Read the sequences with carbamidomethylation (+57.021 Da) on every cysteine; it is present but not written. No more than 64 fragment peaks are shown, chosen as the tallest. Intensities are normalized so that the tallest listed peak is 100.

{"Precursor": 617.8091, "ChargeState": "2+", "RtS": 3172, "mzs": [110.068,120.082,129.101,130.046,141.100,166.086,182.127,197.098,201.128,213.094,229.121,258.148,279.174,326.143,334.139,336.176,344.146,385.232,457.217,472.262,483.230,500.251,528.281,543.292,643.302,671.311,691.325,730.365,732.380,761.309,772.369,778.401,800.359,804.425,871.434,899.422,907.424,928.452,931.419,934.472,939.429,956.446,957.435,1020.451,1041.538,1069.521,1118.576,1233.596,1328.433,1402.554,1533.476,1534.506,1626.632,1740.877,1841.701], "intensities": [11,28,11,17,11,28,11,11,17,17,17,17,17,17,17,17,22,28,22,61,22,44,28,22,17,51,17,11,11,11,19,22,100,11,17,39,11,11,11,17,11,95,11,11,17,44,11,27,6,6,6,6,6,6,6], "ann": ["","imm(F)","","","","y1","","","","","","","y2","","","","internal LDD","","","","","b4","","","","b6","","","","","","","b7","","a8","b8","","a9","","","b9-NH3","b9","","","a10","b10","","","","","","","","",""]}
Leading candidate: RLDDGNEVGLF
Probability: 99%
Other candidates: -
Molecular formula: C53H83N15O19 | Calculated mass: 1233.5990 Da | Precursor error: +3.8 ppm | Share of listed intensity explained: 45% | Bond coverage: 6 of 10 | Precursor neutral mass: 1233.604 Da | Peptide ends: one end was not made by the enzyme | Stretches of unproven order: R1-D4, G5-N6

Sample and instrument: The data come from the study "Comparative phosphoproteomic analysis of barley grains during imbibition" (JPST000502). Recorded for this sample: organism: Hordeum vulgare; strain: Golden Promise; material: embryo; extract: phosphopeptide enrichment (HAMMOC, titania). Peptides were generated by digestion with trypsin. The peptides were measured on TripleTOF 5600.